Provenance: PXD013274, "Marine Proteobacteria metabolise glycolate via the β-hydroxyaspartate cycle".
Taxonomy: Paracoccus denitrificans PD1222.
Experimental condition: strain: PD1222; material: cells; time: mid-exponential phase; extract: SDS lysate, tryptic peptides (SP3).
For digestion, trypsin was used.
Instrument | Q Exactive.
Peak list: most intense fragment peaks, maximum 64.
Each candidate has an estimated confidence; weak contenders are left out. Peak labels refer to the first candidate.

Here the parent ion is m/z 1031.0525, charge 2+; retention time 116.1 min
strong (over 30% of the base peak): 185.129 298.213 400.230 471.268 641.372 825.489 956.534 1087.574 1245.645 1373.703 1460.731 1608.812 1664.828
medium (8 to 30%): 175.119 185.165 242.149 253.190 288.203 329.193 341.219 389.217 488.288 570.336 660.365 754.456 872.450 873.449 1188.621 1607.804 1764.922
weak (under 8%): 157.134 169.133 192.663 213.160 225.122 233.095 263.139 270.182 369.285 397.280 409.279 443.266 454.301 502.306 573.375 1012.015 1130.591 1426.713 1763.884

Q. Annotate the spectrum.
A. a2 = 157.13; y1 = 175.12; b2 = 185.13; internal-LV-28 = 185.17; internal-LV = 213.16; internal-TM = 233.10; internal-AVA = 242.15; internal-LVG = 270.18; b3 = 298.21; internal-ALVG = 341.22; a4 = 369.29; b4 = 397.28; y3 = 400.23; b5 = 454.30; y4 = 471.27; y5 = 570.34; y6 = 641.37; y7 = 754.46; y8 = 825.49; y17-18^2 = 873.45; y9 = 956.53; y10 = 1087.57; y11 = 1188.62; y12 = 1245.65; y13 = 1373.70; y14 = 1460.73; y15 = 1607.80; y15 M+1 = 1608.81; y16 = 1664.83; y17 = 1763.88

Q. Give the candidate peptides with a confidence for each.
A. LALVGFSQGTMMALAVAPQR
Assignment confidence: 0.99

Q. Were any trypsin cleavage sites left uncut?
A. It has none.